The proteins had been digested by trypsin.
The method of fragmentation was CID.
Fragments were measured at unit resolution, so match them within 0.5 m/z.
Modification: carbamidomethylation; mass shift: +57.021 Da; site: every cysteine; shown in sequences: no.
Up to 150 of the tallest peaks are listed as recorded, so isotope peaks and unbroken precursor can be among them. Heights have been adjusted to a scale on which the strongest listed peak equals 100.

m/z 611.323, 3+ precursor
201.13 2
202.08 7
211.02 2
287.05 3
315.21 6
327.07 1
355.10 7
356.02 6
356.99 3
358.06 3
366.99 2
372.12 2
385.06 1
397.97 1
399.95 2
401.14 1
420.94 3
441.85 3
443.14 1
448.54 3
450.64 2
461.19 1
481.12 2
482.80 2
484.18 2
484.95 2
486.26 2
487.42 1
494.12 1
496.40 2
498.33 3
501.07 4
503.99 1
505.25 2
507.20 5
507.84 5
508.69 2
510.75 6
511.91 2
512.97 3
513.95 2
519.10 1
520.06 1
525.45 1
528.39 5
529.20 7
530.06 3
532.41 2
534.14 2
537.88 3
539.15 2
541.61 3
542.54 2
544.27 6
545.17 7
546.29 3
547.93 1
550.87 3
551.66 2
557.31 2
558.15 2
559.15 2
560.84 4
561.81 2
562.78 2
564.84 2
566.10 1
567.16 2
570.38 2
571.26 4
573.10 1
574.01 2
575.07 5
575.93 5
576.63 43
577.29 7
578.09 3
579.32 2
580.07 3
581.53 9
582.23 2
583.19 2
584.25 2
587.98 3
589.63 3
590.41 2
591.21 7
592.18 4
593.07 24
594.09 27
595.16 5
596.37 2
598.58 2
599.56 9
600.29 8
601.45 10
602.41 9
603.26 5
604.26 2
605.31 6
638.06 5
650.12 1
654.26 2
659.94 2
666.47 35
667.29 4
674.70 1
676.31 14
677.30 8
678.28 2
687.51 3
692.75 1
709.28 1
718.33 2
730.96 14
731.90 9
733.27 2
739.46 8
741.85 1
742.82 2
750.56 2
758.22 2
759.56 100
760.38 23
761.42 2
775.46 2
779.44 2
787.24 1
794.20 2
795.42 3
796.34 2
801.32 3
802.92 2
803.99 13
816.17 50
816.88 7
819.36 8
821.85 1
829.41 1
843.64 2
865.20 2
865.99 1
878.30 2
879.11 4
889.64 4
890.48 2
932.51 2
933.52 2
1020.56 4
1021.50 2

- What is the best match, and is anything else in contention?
  SNIGEGLSLFVDEAKPR
Match confidence: confident, 99%

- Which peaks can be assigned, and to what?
  - 202.08: b2
- 315.21: b3
- 581.53: y10++
- 600.29: y5
- 666.47: y12++
- 730.96: y13++
- 759.56: y14++
- 816.17: y15++